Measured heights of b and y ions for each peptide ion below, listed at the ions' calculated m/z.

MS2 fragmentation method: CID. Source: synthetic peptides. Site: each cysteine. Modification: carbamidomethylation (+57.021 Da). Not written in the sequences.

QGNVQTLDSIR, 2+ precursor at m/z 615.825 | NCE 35
175.119	19 [y1]
186.087	23 [b2]
288.203	54 [y2]
300.130	72 [b3]
302.177	2 [y5 2+]
375.235	346 [y3]
399.199	145 [b4]
416.730	13 [y7 2+]
466.264	19 [y8 2+]
490.262	581 [y4]
523.285	63 [y9 2+]
527.257	63 [b5]
551.796	11 [y10 2+]
603.346	336 [y5]
628.305	8 [b6]
704.394	999 [y6]
741.389	34 [b7]
832.452	795 [y7]
856.416	104 [b8]
931.521	176 [y8]
943.448	10 [b9]
1045.564	78 [y9]
1056.532	33 [b10]
1102.585	30 [y10]

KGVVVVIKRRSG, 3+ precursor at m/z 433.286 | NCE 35
143.100	1 [b3 2+]
160.090	1 [y3 2+]
163.071	1 [y2]
186.124	2 [b2]
192.634	1 [b4 2+]
238.140	1 [y4 2+]
242.168	1 [b5 2+]
285.192	2 [b3]
291.702	1 [b6 2+]
302.188	2 [y5 2+]
319.172	2 [y3]
358.730	3 [y6 2+]
384.261	3 [b4]
408.264	19 [y7 2+]
412.292	4 [b8 2+]
457.798	28 [y8 2+]
475.274	2 [y4]
483.329	2 [b5]
490.342	1 [b9 2+]
507.333	65 [y9 2+]
556.867	66 [y10 2+]
568.393	4 [b10 2+]
582.397	2 [b6]
585.378	999 [y11 2+]
603.369	1 [y5]
611.909	1 [b11 2+]
695.481	1 [b7]
716.453	1 [y6]
815.521	1 [y7]
914.589	1 [y8]
1135.779	1 [b10]

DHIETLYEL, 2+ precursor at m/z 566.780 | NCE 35
248.114	1 [b4 2+]
253.093	8 [b2]
261.145	122 [y2]
355.179	3 [b6 2+]
366.177	7 [b3]
424.208	172 [y3]
436.711	151 [b7 2+]
495.220	60 [b4]
501.232	999 [b8 2+]
509.266	14 [y8 2+]
537.292	34 [y4]
596.267	42 [b5]
638.340	34 [y5]
709.352	352 [b6]
767.382	6 [y6]
872.415	633 [b7]
880.466	5 [y7]
1001.457	653 [b8]
1017.525	1 [y8]

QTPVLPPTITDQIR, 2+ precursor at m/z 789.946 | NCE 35
230.114	4 [b2]
288.203	2 [y2]
327.166	4 [b3]
416.262	12 [y3]
426.235	13 [b4]
472.264	9 [y8 2+]
520.790	439 [y9 2+]
531.289	8 [y4]
539.319	141 [b5]
577.332	47 [y10 2+]
632.336	28 [y5]
636.372	8 [b6]
675.393	598 [y12 2+]
725.917	20 [y13 2+]
733.424	30 [b7]
745.420	28 [y6]
834.472	5 [b8]
846.468	8 [y7]
943.521	38 [y8]
947.556	11 [b9]
1040.573	999 [y9]
1048.604	4 [b10]
1153.658	63 [y10]
1163.631	10 [b11]
1252.726	4 [y11]
1291.689	2 [b12]
1349.779	74 [y12]
1404.773	7 [b13]
1450.826	2 [y13]

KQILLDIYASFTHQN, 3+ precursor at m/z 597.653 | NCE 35
242.168	13 [b4 2+]
257.161	8 [b2]
261.119	50 [y2]
323.651	55 [y5 2+]
356.224	33 [b6 2+]
367.167	131 [y6 2+]
370.245	62 [b3]
398.178	417 [y3]
402.685	174 [y7 2+]
412.766	181 [b7 2+]
483.329	246 [b4]
484.217	450 [y8 2+]
494.297	521 [b8 2+]
499.226	956 [y4]
529.816	999 [b9 2+]
540.759	135 [y9 2+]
573.332	639 [b10 2+]
646.294	587 [y5]
646.866	587 [b11 2+]
654.815	26 [y11 2+]
697.390	584 [b12 2+]
711.357	353 [y12 2+]
711.440	353 [b6]
733.326	762 [y6]
765.919	619 [b13 2+]
767.899	29 [y13 2+]
804.363	450 [y7]
824.524	713 [b7]
829.949	288 [b14 2+]
967.427	108 [y8]
987.587	221 [b8]
1058.625	88 [b9]
1080.511	3 [y9]
1145.656	38 [b10]
1195.538	5 [y10]

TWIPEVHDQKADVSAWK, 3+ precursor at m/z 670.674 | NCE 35
288.134	159 [b2]
333.192	2 [y2]
353.182	1 [y6 2+]
401.218	52 [b3]
404.229	2 [y3]
432.224	1 [b7 2+]
452.748	3 [y8 2+]
491.261	3 [y4]
498.271	1 [b4]
516.777	20 [y9 2+]
574.291	7 [y10 2+]
590.330	13 [y5]
617.814	10 [b10 2+]
627.314	9 [b5]
642.820	29 [y11 2+]
653.333	21 [b11 2+]
692.354	26 [y12 2+]
705.357	5 [y6]
710.846	8 [b12 2+]
726.382	4 [b6]
756.876	6 [y13 2+]
760.381	2 [b13 2+]
776.394	9 [y7]
805.402	999 [y14 2+]
839.415	2 [b15 2+]
861.944	440 [y15 2+]
904.489	2 [y8]
932.455	5 [b16 2+]
954.984	8 [y16 2+]
978.468	28 [b8]
1032.547	5 [y9]
1106.526	2 [b9]
1147.574	2 [y10]
1234.621	1 [b10]
1284.633	1 [y11]